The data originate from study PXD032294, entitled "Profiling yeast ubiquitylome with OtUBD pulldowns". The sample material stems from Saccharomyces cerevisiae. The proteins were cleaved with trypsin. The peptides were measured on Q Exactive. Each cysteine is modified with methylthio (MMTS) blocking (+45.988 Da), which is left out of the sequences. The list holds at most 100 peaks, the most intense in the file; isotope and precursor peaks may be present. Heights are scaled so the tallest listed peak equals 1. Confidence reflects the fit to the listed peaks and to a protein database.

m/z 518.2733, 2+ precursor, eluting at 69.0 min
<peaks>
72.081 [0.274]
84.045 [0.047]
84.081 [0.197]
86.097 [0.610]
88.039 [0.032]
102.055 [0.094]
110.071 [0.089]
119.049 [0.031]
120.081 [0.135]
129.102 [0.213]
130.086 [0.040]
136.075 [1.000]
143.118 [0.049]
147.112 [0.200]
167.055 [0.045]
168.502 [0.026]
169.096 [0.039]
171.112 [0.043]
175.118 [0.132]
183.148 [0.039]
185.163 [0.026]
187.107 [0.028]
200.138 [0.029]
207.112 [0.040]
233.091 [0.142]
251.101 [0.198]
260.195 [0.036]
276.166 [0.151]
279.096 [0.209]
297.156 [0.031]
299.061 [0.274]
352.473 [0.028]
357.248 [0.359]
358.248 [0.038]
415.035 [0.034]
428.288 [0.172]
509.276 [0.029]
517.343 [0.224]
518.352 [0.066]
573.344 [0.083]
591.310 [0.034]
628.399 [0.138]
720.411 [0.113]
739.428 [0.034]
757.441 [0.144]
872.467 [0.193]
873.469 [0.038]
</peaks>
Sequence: YDESIAPLK
Est. probability: 99%
Mods: none
Intensity explained: 65%
Backbone bonds with an ion: 7 of 8
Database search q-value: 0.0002
Species: Saccharomyces cerevisiae
Measured neutral mass: 1034.532 Da
Order not shown by the fragments: S4-I5
Annotation: imm(E-H2O) = 84.045, imm(K-NH3) = 84.081, imm(L/I) = 86.097, imm(D) = 88.039, imm(E) = 102.055, y1-H2O = 129.102, y1-NH3 = 130.086, imm(Y) = 136.075, y1 = 147.112, AP internal = 169.096, a2 = 251.101, y2 = 260.195, b2 = 279.096, y3 = 357.248, y3 isotope = 358.248, y4 = 428.288, y6 = 628.399, y7-H2O = 739.428, y7 = 757.441, y8 = 872.467, y8 isotope = 873.469